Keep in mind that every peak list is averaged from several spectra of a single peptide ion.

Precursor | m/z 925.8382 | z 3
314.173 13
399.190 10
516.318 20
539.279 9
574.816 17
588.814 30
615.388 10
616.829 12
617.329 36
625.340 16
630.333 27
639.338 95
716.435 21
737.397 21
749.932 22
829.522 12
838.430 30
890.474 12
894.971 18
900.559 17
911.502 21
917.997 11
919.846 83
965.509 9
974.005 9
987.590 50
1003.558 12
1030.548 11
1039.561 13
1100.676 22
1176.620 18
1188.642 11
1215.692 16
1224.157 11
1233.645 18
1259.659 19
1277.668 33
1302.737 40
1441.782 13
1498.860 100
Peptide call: TVKAPREEQHTPVSDISALTVGQALK - 99%
PTMs: none | Elemental formula: C120H203N35O40 | Matched intensity: 82% | Source protein: RNA chaperone ProQ (proQ, P45577) | Residues: 168-193 | Taxon: Escherichia coli
Assigned peaks:
314.173 13 "unassigned"
399.190 10 "PVSD internal"
516.318 20 "y5"
539.279 9 "unassigned"
574.816 17 "unassigned"
588.814 30 "b10^2"
615.388 10 "y6"
616.829 12 "unassigned"
617.329 36 "unassigned"
625.340 16 "unassigned"
630.333 27 "b11-18^2"
639.338 95 "b11^2"
716.435 21 "y7"
737.397 21 "b13^2"
749.932 22 "y15^2"
829.522 12 "y8"
838.430 30 "b15^2"
890.474 12 "unassigned"
894.971 18 "b16^2"
900.559 17 "y9"
911.502 21 "b8"
917.997 11 "unassigned"
919.846 83 "precursor-18^3"
965.509 9 "unassigned"
974.005 9 "b18^2"
987.590 50 "y10"
1003.558 12 "unassigned"
1030.548 11 "b19^2"
1039.561 13 "b9"
1100.676 22 "y11"
1176.620 18 "b10"
1188.642 11 "y22^2"
1215.692 16 "y12"
1224.157 11 "y23^2"
1233.645 18 "unassigned"
1259.659 19 "b11-18"
1277.668 33 "b11"
1302.737 40 "y13"
1441.782 13 "unassigned"
1498.860 100 "y15"

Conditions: Sample organism: Escherichia coli. Fragmentation type: HCD.